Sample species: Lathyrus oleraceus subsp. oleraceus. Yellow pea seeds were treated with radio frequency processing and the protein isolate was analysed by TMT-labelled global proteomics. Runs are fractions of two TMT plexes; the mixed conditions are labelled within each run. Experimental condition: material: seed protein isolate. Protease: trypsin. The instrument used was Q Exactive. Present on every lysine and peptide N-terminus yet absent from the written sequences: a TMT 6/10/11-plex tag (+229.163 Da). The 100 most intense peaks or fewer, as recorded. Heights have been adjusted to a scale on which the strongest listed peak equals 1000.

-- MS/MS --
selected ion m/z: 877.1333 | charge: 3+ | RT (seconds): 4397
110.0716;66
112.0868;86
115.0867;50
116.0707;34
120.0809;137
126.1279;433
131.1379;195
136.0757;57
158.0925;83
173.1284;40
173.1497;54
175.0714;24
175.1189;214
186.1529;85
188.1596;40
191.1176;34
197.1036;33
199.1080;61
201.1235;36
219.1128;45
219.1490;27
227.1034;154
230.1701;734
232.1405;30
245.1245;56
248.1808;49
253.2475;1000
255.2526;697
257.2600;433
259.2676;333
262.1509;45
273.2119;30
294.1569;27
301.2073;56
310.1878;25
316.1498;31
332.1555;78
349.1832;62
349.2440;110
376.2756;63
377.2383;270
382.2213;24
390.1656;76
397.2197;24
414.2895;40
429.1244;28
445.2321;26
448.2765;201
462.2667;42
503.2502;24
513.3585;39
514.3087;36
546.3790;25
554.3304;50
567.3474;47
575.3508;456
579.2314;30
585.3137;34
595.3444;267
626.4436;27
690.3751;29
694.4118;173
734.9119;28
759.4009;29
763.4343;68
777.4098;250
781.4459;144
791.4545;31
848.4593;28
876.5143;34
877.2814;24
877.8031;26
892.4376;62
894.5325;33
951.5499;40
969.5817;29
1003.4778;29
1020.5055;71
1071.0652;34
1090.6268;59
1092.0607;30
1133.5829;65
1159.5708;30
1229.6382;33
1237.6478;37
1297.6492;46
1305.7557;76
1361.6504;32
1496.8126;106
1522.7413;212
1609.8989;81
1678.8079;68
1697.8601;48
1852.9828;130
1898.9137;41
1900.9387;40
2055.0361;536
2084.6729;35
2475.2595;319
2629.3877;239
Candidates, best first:
* FAFVSLGRPEYLQDSN(+0.98)IISSR 99%
Elemental formula: C116[13C]4H186N29[15N]O36 | Calculated mass: 2628.3751 Da | Mass error: +1.1 ppm | Explained intensity: 59% | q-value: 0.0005 | Protein: ubiquitinyl hydrolase 1 (KIW84_061340, A0A9D4W417)
Peaks accounted for: 112.0868 is R-17 immonium | 120.0809 is F immonium | 126.1279 is tag reporter | 131.1379 is tag reporter | 136.0757 is Y immonium | 158.0925 is y1-17 | 173.1284 is internal SL-28 | 175.0714 is internal SS | 175.1189 is y1 | 191.1176 is internal AF-28 | 199.1080 is internal PE-28 | 201.1235 is internal SL | 219.1128 is internal AF | 227.1034 is internal PE | 230.1701 is tag ion | 245.1245 is y2-17 | 262.1509 is y2 | 316.1498 is internal SN(+0.98)I | 332.1555 is y3-17 | 349.1832 is y3 | 349.2440 is a1 | 377.2383 is b1 | 390.1656 is internal PEY | 448.2765 is b2 | 462.2667 is y4 | 503.2502 is internal PEYL | 554.3304 is b8^2+ | 567.3474 is a3 | 575.3508 is y5 | 595.3444 is b3 | 690.3751 is y6 | 694.4118 is b4 | 759.4009 is y7-18 | 763.4343 is b5-18 | 777.4098 is y7 | 781.4459 is b5 | 892.4376 is y8 | 894.5325 is b6 | 951.5499 is b7 | 1003.4778 is y9-17 | 1020.5055 is y9 | 1090.6268 is b8-17 | 1133.5829 is y10 | 1496.8126 is b11 | 1522.7413 is y13 | 1609.8989 is b12 | 1852.9828 is b14 | 2055.0361 is b16 | 2629.3877 is prec